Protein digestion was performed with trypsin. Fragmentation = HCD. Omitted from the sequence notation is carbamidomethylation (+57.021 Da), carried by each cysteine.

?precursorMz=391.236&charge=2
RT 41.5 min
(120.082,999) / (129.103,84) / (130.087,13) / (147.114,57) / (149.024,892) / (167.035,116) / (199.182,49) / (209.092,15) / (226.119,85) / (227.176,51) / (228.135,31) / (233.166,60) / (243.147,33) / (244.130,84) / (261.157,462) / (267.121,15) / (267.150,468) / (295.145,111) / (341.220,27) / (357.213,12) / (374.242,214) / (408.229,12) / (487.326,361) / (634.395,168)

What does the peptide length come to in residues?
6 amino acid residues.

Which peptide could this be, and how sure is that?
1) FFIINK (confidence 99%)

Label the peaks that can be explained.
147.114 -> y1, 261.157 -> y2, 374.242 -> y3, 487.326 -> y4, 634.395 -> y5, 295.145 -> b2, 408.229 -> b3, 129.103 -> y1-H2O, 130.087 -> y1-NH3, 243.147 -> y2-H2O, 244.130 -> y2-NH3, 357.213 -> y3-NH3, 267.150 -> a2, 199.182 -> int. II-CO, 227.176 -> int. II, 228.135 -> int. IN, 341.220 -> int. IIN, 120.082 -> imm(F)